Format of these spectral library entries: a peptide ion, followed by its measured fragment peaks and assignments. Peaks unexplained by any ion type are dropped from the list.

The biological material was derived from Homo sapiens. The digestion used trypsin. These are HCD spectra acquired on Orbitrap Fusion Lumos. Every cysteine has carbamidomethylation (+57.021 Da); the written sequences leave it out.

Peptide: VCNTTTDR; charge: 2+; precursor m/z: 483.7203
133.0429: 97 = C(cam) immonium | 158.0923: 84 = y1-NH3+ | 175.1185: 434 = y1+ | 232.1114: 103 = a2+ |
260.1049: 226 = b2+ | 273.1216: 115 = y2-NH3+ | 373.1815: 88 = y3-H2O+ | 391.1938: 110 = y3+ |
425.1833: 93 = y7-H2O++ | 425.6727: 80 = y7-NH3++ | 492.2406: 213 = y4+ | 593.2893: 327 = y5+ |
689.3241: 91 = y6-H2O+ | 690.3060: 200 = y6-NH3+ | 707.3322: 999 = y6+ | 850.3373: 109 = y7-NH3+ |
867.3601: 428 = y7+
ID confidence: 99%